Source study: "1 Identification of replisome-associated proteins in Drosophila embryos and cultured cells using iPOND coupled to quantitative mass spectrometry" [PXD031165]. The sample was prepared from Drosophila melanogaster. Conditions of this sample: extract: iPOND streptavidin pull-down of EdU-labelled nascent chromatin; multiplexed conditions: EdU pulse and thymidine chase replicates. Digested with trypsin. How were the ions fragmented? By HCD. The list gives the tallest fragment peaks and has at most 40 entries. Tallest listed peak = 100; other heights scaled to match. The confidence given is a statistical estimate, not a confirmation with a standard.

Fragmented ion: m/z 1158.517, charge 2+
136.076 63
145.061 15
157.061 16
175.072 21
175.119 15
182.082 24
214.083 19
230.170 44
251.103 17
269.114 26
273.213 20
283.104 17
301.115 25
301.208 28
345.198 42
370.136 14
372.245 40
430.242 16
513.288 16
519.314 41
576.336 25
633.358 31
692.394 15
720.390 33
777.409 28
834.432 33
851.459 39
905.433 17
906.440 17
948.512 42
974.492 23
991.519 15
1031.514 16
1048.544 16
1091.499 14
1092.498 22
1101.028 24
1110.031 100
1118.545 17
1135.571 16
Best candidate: [TMT6plex]-AAFGGSGGRGSSSGGGYSSGSSSY
Est. probability: 0.90
PTMs: a TMT 6/10/11-plex tag on the N-terminus
Elemental formula: C92[13C]4H143N28[15N]O38
Calculated monoisotopic mass: 2315.0253 Da
Intensity explained: 44%
Backbone bonds with an ion: 10 of 23
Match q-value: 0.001
Protein's organism: Homo sapiens
Specificity: one end was not made by the enzyme
Order taken from the database: R9-S22
Interpreted peaks: 136.076 Imm-Y, 182.082 y1, 230.170 tag ion, 251.103 y2-H2O, 269.114 y2, 273.213 a1, 301.208 b1, 372.245 b2, 519.314 b3, 576.336 b4, 633.358 b5, 692.394 a6, 720.390 b6, 777.409 b7, 834.432 b8